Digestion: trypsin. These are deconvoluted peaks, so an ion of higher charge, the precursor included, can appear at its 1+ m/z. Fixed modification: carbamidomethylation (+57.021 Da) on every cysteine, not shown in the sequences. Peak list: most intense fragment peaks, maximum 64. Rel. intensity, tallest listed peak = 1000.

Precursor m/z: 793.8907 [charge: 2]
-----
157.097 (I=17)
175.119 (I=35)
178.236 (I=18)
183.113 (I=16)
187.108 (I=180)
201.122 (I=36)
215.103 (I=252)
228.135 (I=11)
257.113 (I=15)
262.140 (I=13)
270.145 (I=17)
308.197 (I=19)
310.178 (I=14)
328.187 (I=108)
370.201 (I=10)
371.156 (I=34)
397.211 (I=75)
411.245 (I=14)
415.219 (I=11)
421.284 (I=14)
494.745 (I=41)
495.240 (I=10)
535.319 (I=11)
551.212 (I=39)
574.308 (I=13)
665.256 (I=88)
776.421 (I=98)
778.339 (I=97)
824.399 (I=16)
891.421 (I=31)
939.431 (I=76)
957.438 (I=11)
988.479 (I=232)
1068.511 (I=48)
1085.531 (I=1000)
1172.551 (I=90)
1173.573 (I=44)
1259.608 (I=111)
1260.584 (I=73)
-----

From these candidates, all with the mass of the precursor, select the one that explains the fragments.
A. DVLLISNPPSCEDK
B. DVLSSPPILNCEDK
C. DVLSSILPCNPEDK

Option: B; peptide: DVLSSPPILNCEDK. The b and y ions that match come to 5 for A, 12 for B and 7 for C.

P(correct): 0.99
Fragment assignments: int. LS-H2O (183.113) | a2 (187.108) | int. LS (201.122) | b2 (215.103) | int. LN (228.135) | y2 (262.140) | int. PPI (308.197) | b3-H2O (310.178) | b3 (328.187) | b4-H2O (397.211) | b4 (415.219) | int. PPIL (421.284) | y8²⁺ (494.745) | y4 (551.212) | y5 (665.256) | y6 (778.339) | y7 (891.421) | y8 (988.479) | y9-NH3 (1068.511) | y9 (1085.531) | y10 (1172.551)